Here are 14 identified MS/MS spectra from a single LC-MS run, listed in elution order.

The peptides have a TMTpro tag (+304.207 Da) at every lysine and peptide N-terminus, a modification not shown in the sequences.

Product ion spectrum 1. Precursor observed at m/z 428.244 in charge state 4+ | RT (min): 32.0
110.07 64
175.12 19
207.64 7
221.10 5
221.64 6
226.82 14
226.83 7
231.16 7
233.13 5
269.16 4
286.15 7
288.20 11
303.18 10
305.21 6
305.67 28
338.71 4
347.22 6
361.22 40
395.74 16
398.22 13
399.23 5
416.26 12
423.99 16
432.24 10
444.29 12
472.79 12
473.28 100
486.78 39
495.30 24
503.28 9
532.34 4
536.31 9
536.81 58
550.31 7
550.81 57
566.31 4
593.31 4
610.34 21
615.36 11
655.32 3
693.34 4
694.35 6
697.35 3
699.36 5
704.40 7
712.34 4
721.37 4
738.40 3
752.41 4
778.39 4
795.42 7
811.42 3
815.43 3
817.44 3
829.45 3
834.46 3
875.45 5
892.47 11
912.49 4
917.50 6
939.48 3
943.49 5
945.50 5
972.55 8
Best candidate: RPYPPGQHGLQR
Confidence: 0.99
Alternative assignments: n/a
Backbone bonds with an ion: 10 of 11
Labelled peaks: 110.07 Imm-H; 175.12 y1; 231.16 b1^2+; 286.15 y2-NH3; 303.18 y2; 305.21 intact tag; 305.67 y5^2+; 361.22 b3^2+; 399.23 y3-NH3; 416.26 y3; 423.99 precursor-NH3^4+; 432.24 b9^3+; 473.28 y4; 486.78 b6^2+; 550.81 b7^2+; 593.31 y5-NH3; 610.34 y5; 721.37 y6-NH3; 738.40 y6; 778.39 y7-NH3; 795.42 y7; 875.45 y8-NH3; 892.47 y8; 972.55 b6

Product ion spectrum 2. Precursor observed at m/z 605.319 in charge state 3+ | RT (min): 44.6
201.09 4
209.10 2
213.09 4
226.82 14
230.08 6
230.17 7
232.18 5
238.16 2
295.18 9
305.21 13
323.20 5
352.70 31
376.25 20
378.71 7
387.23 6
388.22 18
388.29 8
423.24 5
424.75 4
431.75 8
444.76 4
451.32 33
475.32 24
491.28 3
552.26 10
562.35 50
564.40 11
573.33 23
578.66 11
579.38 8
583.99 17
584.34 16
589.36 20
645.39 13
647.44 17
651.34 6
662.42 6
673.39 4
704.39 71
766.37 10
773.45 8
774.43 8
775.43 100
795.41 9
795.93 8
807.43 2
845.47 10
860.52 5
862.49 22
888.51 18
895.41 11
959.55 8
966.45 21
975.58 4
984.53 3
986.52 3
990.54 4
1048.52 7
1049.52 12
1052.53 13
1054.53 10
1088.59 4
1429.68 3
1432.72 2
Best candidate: SMGADEAHM[Oxidation]IK
Confidence: 0.90
Alternative assignments: n/a
Backbone bonds with an ion: 7 of 10
Labelled peaks: 305.21 intact tag; 424.75 y4^2+; 451.32 y1; 552.26 b8^2+; 564.40 y2; 647.44 y3-CH4SO; 651.34 b4; 766.37 b5; 895.41 b6; 966.45 b7

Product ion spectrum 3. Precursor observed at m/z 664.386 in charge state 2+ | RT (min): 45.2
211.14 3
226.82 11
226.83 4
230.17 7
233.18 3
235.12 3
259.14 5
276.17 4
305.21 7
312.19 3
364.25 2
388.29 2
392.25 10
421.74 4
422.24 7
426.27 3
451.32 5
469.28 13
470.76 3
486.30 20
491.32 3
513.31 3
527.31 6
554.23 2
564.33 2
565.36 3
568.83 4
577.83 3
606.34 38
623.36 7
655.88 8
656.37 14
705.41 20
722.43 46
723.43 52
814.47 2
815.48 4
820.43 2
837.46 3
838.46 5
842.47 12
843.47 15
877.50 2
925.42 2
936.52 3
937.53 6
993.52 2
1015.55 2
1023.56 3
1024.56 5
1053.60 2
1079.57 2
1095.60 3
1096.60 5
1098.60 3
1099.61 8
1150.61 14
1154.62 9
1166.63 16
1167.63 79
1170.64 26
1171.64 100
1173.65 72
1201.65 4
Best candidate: SVDVHPLTR
Confidence: 0.99
Alternative assignments: n/a
Backbone bonds with an ion: 6 of 8
Labelled peaks: 259.14 y2-NH3; 276.17 y2; 305.21 intact tag; 312.19 internal PLT; 364.25 a1; 392.25 b1; 421.74 b5^2+; 469.28 y4-NH3; 486.30 y4; 491.32 b2; 606.34 b3; 623.36 y5; 705.41 b4; 722.43 y6; 814.47 a5; 820.43 y7-NH3; 837.46 y7; 842.47 b5; 936.52 y8

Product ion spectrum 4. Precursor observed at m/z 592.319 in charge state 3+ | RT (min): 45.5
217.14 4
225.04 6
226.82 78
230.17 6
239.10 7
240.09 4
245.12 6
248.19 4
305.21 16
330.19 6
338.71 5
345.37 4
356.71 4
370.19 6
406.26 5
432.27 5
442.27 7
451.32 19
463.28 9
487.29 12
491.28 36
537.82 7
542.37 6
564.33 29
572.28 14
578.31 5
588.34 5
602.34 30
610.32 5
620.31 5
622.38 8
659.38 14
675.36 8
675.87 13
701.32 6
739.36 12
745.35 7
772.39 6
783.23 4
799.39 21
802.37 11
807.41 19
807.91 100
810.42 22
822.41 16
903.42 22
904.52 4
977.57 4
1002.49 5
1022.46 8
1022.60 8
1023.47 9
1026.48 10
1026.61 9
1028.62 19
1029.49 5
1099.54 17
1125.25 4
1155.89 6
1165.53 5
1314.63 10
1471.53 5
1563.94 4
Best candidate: RSQPVTTEFYSR
Confidence: 0.99
Alternative assignments: n/a
Backbone bonds with an ion: 8 of 11
Labelled peaks: 245.12 y2-NH3; 305.21 intact tag; 330.19 b3-NH3^2+; 338.71 b3^2+; 487.29 b6^2+; 537.82 b7^2+; 572.28 y4; 602.34 b8^2+; 659.38 b3-NH3; 675.87 b9^2+; 701.32 y5; 802.37 y6; 903.42 y7; 1002.49 y8; 1099.54 y9; 1314.63 y11

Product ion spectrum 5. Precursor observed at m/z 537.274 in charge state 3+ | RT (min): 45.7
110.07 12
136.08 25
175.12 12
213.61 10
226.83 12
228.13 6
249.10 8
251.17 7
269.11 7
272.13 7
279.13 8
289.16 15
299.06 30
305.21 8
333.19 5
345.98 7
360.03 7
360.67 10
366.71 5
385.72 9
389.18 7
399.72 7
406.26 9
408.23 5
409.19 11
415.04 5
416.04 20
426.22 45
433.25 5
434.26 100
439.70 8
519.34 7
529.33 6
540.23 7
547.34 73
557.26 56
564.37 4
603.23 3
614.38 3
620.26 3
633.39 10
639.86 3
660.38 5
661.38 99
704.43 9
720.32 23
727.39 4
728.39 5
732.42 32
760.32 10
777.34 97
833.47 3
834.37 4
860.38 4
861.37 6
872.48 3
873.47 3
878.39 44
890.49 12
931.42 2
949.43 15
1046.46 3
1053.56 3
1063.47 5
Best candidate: ELNATGYMHNR
Confidence: 0.99
Alternative assignments: n/a
Backbone bonds with an ion: 10 of 10
Labelled peaks: 110.07 Imm-H; 136.08 Imm-Y; 175.12 y1; 213.61 y3^2+; 228.13 internal LN; 269.11 internal MH; 272.13 y2-NH3; 279.13 y4^2+; 289.16 y2; 305.21 intact tag; 360.67 y5^2+; 389.18 y6^2+; 406.26 a1; 409.19 y3-NH3; 426.22 y3; 434.26 b1; 439.70 y7^2+; 519.34 a2; 529.33 b2-H2O; 540.23 y4-NH3; 547.34 b2; 557.26 y4; 633.39 a3; 661.38 b3; 704.43 a4; 720.32 y5; 732.42 b4; 760.32 y6-NH3; 777.34 y6; 833.47 b5; 860.38 y7-H2O; 861.37 y7-NH3; 872.48 b6-H2O; 873.47 b6-NH3; 878.39 y7; 890.49 b6; 931.42 y8-H2O; 949.43 y8; 1053.56 b7; 1063.47 y9

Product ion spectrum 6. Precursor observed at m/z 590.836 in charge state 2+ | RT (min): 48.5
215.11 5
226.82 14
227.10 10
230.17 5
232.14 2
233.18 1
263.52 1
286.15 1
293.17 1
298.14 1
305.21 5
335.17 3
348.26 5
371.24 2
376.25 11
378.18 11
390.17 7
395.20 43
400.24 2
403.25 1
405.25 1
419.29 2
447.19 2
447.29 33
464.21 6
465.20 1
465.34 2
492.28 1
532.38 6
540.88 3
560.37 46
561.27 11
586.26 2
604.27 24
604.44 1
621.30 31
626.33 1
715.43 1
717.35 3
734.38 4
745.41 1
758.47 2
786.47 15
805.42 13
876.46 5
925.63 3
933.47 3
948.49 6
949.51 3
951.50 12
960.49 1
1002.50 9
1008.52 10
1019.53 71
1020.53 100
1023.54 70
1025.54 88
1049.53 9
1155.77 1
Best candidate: AAIPEYGR
Confidence: 0.98
Alternative assignments: n/a
Backbone bonds with an ion: 5 of 7
Labelled peaks: 215.11 y2-NH3; 232.14 y2; 305.21 intact tag; 348.26 a1; 376.25 b1; 378.18 y3-NH3; 390.17 internal PEY; 395.20 y3; 419.29 a2; 447.19 internal PEYG; 447.29 b2; 532.38 a3; 560.37 b3; 604.27 y5-NH3; 621.30 y5; 717.35 y6-NH3; 734.38 y6; 758.47 a5; 786.47 b5; 805.42 y7

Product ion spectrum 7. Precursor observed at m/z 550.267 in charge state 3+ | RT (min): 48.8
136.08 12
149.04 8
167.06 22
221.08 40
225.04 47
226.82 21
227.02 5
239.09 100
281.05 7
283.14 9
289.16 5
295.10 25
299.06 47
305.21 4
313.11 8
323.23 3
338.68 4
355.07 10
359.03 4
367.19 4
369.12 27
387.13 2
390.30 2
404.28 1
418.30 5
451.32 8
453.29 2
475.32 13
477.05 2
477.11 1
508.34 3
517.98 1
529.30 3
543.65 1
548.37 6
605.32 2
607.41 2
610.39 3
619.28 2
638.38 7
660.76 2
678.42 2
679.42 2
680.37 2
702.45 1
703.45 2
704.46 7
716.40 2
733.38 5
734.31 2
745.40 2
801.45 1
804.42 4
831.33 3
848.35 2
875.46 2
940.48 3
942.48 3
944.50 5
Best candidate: LGYYNDTNDNR
Confidence: 0.90
Alternative assignments: n/a
Backbone bonds with an ion: 7 of 10
Labelled peaks: 136.08 Imm-Y; 289.16 y2; 305.21 intact tag; 390.30 a1; 418.30 b1; 475.32 b2; 610.39 a3; 619.28 y5; 638.38 b3; 734.31 y6; 801.45 b4; 831.33 y7-NH3; 848.35 y7

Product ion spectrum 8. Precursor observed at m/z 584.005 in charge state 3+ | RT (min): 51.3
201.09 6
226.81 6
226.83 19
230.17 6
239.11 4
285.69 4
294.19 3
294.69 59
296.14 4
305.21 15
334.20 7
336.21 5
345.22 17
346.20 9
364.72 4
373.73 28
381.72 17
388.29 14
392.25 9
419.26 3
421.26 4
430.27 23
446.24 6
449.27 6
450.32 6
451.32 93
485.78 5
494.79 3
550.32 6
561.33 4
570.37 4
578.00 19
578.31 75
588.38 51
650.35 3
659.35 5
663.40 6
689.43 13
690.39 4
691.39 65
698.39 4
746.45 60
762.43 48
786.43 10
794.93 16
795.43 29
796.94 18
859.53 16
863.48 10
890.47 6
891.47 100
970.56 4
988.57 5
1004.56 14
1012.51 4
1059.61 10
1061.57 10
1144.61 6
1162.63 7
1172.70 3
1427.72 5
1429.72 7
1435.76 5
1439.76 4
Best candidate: SGEIAEIGTHK
Confidence: 0.99
Alternative assignments: n/a
Backbone bonds with an ion: 10 of 10
Labelled peaks: 201.09 internal AE; 239.11 internal TH; 294.69 y2^2+; 296.14 internal GTH; 305.21 intact tag; 336.21 y3-H2O^2+; 345.22 y3^2+; 364.72 y4-H2O^2+; 373.73 y4^2+; 392.25 b1; 421.26 y5-H2O^2+; 430.27 y5^2+; 449.27 b2; 451.32 y1; 485.78 y6-H2O^2+; 494.79 y6^2+; 550.32 a3; 570.37 y2-H2O; 578.00 precursor-H2O^3+; 578.31 b3; 588.38 y2; 650.35 b10^2+; 663.40 a4; 689.43 y3; 691.39 b4; 746.45 y4; 762.43 b5; 859.53 y5; 863.48 a6; 891.47 b6; 970.56 y6-H2O; 988.57 y6; 1004.56 b7; 1059.61 y7; 1061.57 b8; 1144.61 b9-H2O; 1162.63 b9; 1172.70 y8

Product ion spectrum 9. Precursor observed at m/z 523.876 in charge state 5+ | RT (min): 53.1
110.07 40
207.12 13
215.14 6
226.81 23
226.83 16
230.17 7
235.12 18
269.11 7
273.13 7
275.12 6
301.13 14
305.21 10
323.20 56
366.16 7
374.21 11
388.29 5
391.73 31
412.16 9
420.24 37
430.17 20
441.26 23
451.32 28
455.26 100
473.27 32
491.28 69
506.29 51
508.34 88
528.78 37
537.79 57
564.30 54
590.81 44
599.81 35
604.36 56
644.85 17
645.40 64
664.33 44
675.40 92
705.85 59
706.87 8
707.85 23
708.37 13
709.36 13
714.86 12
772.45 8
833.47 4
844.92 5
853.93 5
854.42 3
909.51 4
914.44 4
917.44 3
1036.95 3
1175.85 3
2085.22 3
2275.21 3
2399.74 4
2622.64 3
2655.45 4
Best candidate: DALAPHMSAETLEYHHGK
Confidence: 0.99
Alternative assignments: n/a
Backbone bonds with an ion: 16 of 17
Labelled peaks: 110.07 Imm-H; 207.12 internal PH-CO; 215.14 internal TL; 235.12 internal PH; 269.11 internal HM; 273.13 internal YH-CO; 275.12 internal HH; 301.13 internal YH; 305.21 intact tag; 323.20 y3^2+; 366.16 internal PHM; 391.73 y4^2+; 412.16 internal EYH-H2O; 420.24 b1; 430.17 internal EYH; 451.32 y1; 455.26 b6^2+; 473.27 y5^2+; 491.28 b2; 508.34 y2; 528.78 y6-H2O^2+; 537.79 y6^2+; 564.30 b8^2+; 590.81 b9-H2O^2+; 599.81 b9^2+; 604.36 b3; 644.85 y8^2+; 645.40 y3; 664.33 b10^2+; 675.40 b4; 705.85 b11-H2O^2+; 714.86 b11^2+; 772.45 b5; 844.92 y12-H2O^2+; 853.93 y12^2+; 909.51 b6

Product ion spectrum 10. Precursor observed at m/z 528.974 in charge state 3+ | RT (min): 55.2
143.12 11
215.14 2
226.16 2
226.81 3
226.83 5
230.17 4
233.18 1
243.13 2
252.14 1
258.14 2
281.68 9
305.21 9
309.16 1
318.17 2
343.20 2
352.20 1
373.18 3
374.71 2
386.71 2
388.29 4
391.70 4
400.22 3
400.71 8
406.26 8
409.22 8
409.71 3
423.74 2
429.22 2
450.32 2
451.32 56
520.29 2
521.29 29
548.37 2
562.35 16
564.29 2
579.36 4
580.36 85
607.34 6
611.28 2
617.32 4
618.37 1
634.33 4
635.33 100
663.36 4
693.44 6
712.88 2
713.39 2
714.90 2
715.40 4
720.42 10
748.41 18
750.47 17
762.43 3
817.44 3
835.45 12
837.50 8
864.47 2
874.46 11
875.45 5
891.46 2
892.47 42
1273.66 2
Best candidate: TDNLSGIEK
Confidence: 0.99
Alternative assignments: n/a
Backbone bonds with an ion: 8 of 8
Labelled peaks: 215.14 internal IE-CO; 226.16 y1^2+; 243.13 internal IE; 258.14 internal LSG; 281.68 y2-H2O^2+; 305.21 intact tag; 406.26 b1; 451.32 y1; 521.29 b2; 562.35 y2-H2O; 580.36 y2; 607.34 a3; 617.32 b3-H2O; 635.33 b3; 693.44 y3; 720.42 a4; 748.41 b4; 750.47 y4; 817.44 b5-H2O; 835.45 b5; 837.50 y5; 864.47 a6; 874.46 b6-H2O; 875.45 b6-NH3; 892.47 b6

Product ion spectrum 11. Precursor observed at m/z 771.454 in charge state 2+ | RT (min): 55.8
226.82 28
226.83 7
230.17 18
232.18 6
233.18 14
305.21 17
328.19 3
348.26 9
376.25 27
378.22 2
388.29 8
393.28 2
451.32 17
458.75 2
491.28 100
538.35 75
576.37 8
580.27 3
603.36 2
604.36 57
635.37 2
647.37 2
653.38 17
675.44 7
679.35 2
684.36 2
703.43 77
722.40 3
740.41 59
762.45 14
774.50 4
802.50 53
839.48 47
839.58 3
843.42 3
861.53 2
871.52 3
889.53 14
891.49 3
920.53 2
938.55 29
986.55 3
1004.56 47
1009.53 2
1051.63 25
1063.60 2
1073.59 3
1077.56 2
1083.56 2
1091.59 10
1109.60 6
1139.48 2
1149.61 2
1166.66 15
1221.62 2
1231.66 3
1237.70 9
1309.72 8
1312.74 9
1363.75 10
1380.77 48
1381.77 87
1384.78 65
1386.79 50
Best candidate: ADIVVSDSK
Confidence: 0.99
Alternative assignments: n/a
Backbone bonds with an ion: 8 of 8
Labelled peaks: 305.21 intact tag; 328.19 internal DIV; 348.26 a1; 376.25 b1; 451.32 y1; 491.28 b2; 538.35 y2; 576.37 a3; 604.36 b3; 635.37 y3-H2O; 653.38 y3; 675.44 a4; 703.43 b4; 722.40 y4-H2O; 740.41 y4; 762.45 precursor-H2O^2+; 774.50 a5; 802.50 b5; 839.48 y5; 871.52 b6-H2O; 889.53 b6; 920.53 y6-H2O; 938.55 y6; 986.55 b7-H2O; 1004.56 b7; 1051.63 y7; 1063.60 a8; 1073.59 b8-H2O; 1091.59 b8; 1166.66 y8

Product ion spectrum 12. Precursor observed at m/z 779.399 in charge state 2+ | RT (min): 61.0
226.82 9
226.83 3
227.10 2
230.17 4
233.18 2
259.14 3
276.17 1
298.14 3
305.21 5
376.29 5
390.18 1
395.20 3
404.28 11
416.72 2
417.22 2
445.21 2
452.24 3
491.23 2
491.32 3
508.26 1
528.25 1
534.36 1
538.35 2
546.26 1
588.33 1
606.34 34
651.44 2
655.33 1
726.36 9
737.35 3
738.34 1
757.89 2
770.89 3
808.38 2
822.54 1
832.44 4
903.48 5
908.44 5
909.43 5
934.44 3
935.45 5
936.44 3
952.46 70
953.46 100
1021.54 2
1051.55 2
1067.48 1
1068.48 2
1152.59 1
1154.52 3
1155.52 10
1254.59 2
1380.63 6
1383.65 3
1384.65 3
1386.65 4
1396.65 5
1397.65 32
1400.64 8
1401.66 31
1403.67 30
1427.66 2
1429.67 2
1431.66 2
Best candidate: VSDPEAFTMTR
Confidence: 0.99
Alternative assignments: n/a
Backbone bonds with an ion: 7 of 10
Labelled peaks: 259.14 y2-NH3; 276.17 y2; 298.14 internal PEA; 305.21 intact tag; 376.29 a1; 390.18 y3-NH3; 404.28 b1; 445.21 internal PEAF; 491.23 y4-NH3; 491.32 b2; 508.26 y4; 546.26 internal PEAFT; 588.33 b3-H2O; 606.34 b3; 726.36 y6; 770.89 precursor-NH3^2+; 832.44 b5; 903.48 b6; 934.44 y8-H2O; 952.46 y8; 1067.48 y9; 1154.52 y10

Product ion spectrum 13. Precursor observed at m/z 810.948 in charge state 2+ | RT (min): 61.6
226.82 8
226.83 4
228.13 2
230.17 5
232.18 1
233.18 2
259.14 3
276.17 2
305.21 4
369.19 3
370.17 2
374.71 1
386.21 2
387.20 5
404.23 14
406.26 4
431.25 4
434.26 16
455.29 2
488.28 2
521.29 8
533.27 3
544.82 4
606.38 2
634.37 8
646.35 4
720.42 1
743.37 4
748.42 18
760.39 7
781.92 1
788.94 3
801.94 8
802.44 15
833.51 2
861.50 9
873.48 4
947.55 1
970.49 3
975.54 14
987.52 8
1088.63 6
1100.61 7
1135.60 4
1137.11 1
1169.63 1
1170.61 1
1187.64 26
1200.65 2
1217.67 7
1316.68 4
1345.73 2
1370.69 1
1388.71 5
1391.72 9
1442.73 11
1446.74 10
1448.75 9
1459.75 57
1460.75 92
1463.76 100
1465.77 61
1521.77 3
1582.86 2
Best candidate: ESLNLNLEQTR
Confidence: 0.99
Alternative assignments: n/a
Backbone bonds with an ion: 9 of 10
Labelled peaks: 259.14 y2-NH3; 276.17 y2; 305.21 intact tag; 386.21 y3-H2O; 387.20 y3-NH3; 404.23 y3; 406.26 a1; 434.26 b1; 521.29 b2; 533.27 y4; 606.38 a3; 634.37 b3; 646.35 y5; 720.42 a4; 743.37 y6-NH3; 748.42 b4; 760.39 y6; 801.94 precursor-H2O^2+; 802.44 precursor-NH3^2+; 833.51 a5; 861.50 b5; 873.48 y7; 947.55 a6; 970.49 y8-NH3; 975.54 b6; 987.52 y8; 1088.63 b7; 1100.61 y9; 1169.63 y10-H2O; 1170.61 y10-NH3; 1187.64 y10; 1200.65 b8-NH3; 1217.67 b8; 1345.73 b9

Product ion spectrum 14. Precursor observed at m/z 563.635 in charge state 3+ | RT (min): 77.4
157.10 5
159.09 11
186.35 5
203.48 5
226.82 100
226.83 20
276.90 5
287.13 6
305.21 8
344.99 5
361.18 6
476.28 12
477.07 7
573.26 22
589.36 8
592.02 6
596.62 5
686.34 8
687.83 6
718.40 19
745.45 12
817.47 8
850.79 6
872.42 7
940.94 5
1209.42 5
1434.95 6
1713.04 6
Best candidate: NGIEVWLPDEGR
Confidence: 0.99
Alternative assignments: n/a
Backbone bonds with an ion: 7 of 11
Labelled peaks: 159.09 Imm-W; 287.13 y5^2+; 305.21 intact tag; 361.18 y3; 476.28 b2; 573.26 y5; 589.36 b3; 686.34 y6; 718.40 b4; 817.47 b5; 872.42 y7

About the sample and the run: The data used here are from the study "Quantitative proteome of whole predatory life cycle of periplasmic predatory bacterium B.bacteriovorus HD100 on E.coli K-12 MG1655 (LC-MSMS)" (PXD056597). The origin of the sample is Bdellovibrio bacteriovorus HD100. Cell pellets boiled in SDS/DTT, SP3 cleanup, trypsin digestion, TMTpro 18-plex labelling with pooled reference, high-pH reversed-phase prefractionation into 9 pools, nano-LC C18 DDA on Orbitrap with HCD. Protease used: trypsin. Instrument used: Orbitrap Fusion Lumos.